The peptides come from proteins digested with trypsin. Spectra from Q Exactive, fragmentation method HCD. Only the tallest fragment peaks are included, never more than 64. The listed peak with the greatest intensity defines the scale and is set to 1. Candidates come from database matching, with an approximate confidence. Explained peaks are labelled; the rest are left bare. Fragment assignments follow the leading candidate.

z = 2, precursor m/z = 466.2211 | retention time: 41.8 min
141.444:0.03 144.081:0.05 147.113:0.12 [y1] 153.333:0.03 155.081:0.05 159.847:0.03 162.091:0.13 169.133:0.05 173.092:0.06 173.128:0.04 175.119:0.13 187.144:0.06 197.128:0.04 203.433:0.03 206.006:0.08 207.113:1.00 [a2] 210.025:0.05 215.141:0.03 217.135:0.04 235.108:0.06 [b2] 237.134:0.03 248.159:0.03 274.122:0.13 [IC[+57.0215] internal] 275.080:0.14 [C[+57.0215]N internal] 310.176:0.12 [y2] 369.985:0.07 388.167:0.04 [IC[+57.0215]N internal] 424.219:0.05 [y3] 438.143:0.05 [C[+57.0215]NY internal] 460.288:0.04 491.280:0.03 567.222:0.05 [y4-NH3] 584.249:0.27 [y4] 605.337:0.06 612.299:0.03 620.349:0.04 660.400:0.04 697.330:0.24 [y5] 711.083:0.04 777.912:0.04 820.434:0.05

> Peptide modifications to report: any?
Yes, carbamidomethylation on C4.

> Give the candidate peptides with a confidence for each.
SFIC[+57.0215]NYK
Match probability: 99%

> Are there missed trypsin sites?
No missed cleavages.